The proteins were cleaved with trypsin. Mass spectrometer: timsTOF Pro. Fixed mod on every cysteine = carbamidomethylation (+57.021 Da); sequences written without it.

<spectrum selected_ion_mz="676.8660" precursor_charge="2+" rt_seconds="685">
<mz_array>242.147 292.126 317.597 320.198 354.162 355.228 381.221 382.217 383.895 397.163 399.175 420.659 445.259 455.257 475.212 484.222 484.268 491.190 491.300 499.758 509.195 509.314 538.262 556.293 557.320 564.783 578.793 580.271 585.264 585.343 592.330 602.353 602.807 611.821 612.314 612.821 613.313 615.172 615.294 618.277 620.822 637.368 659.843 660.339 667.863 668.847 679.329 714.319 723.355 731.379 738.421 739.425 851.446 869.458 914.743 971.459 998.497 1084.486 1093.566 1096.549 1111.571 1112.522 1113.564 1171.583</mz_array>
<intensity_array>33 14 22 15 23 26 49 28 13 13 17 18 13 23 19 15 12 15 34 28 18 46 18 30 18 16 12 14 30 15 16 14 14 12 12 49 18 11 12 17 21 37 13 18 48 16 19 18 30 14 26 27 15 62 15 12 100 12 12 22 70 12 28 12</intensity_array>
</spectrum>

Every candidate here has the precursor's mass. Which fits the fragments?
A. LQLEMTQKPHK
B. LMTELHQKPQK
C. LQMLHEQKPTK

A, peptide LQLEMTQKPHK.

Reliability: confident
Fragment assignments:
m/z 381.221: y3
m/z 509.314: y4
m/z 637.368: y5
m/z 738.421: y6
m/z 869.458: y7
m/z 998.497: y8
m/z 499.758: y8²⁺
m/z 1111.571: y9
m/z 556.293: y9²⁺
m/z 242.147: b2
m/z 355.228: b3
m/z 484.268: b4
m/z 491.300: y4-H2O
m/z 851.446: y7-H2O
m/z 1093.566: y9-H2O
m/z 611.821: y10-NH3²⁺
m/z 667.863: precursor-H2O²⁺
m/z 455.257: internal TQKP